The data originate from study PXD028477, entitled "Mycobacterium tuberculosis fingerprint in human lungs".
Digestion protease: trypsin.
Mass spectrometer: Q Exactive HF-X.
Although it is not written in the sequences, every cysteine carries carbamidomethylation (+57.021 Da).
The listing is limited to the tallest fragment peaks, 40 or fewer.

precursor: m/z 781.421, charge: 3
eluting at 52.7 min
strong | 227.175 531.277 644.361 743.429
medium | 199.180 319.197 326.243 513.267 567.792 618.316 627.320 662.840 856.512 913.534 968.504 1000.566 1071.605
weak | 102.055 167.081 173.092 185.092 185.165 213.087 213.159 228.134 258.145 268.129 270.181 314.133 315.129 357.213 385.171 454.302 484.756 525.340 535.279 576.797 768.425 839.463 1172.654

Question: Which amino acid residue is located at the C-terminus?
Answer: Lysine, K.

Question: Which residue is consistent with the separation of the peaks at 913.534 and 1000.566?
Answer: The difference is 87.032, which corresponds to serine (S), residue mass 87.032.

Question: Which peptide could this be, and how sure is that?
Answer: {"ILVQANEAETTTASGLVIPDTAK": "99%"}

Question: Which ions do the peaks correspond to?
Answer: imm(E) at 102.055 | int TA at 173.092 | int PD-CO at 185.092 | int LV-CO at 185.165 | a2 at 199.180 | int PD at 213.087 | int LV at 213.159 | b2 at 227.175 | int VQ at 228.134 | int SGL at 258.145 | int GLV at 270.181 | int PDT at 314.133 | int ANE at 315.129 | y3 at 319.197 | b3 at 326.243 | int SGLV at 357.213 | int PDTA at 385.171 | b4 at 454.302 | y5-H2O at 513.267 | b5 at 525.340 | y5 at 531.277 | y6 at 644.361 | y7 at 743.429 | b7 at 768.425 | b8 at 839.463 | y8 at 856.512 | y9 at 913.534 | b9 at 968.504 | y10 at 1000.566 | y11 at 1071.605 | y12 at 1172.654

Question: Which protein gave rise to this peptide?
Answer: Co-chaperonin GroES (groES, P9WPE5, Mycobacterium tuberculosis), residues 13 to 35.

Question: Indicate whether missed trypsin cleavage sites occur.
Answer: The peptide contains none.

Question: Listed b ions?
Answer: b2, b3, b4, b5, b7, b8 and b9.